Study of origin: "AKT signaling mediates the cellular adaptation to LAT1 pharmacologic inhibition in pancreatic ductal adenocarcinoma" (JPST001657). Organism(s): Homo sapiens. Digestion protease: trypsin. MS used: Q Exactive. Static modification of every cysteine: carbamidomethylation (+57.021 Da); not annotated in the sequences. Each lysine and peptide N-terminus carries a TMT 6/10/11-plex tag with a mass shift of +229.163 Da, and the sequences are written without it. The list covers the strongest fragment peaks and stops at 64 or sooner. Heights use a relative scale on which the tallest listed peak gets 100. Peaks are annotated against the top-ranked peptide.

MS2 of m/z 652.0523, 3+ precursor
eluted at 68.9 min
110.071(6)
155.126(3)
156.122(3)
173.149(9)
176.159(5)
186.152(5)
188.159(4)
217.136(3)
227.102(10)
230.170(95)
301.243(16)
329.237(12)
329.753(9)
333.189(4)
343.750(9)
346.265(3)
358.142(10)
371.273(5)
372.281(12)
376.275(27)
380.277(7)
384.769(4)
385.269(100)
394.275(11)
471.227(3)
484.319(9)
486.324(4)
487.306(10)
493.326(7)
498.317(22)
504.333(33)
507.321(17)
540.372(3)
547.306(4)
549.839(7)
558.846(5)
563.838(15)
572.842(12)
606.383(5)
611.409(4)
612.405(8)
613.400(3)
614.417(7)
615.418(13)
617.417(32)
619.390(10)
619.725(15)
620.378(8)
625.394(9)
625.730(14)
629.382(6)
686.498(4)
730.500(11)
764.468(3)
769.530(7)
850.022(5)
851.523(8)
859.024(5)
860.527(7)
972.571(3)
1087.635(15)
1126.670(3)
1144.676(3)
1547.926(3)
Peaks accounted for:
376.28  y1 +K
504.33  y2 +Q
617.42  y3 +I
730.50  y4 +I
1087.64  y7 +PEM
329.24  b1 +V
686.50  b2 +K
343.75  b2++
547.31  b5++ +T(+79.97)PE
486.32  y2-H2O
487.31  y2-NH3
972.57  y6-H2O
764.47  y9-H3PO4++
769.53  b3-H3PO4
385.27  b3-H3PO4++
498.32  b5-H3PO4++
1126.67  b6-H3PO4
563.84  b6-H3PO4++
620.38  b7-H3PO4++
301.24  a1
619.39  precursor-H3PO4+++
227.10  int PE
358.14  int PEM
471.23  int PEMI
230.17  intact tag
619.73  precursor-H3PO4+++ iso1
Match: VKT(+79.97)PEMIIQK
Assignment confidence: almost certain
Competing matches: n/a
Modified residues: phosphorylation on T3
Theoretical neutral mass: 1953.1343 Da
Error: +0.4 ppm
Matched intensity: 66%
Protein's organism: Homo sapiens
Measured neutral mass: 1953.135 Da
Order not fixed by the main ion series: P4-E5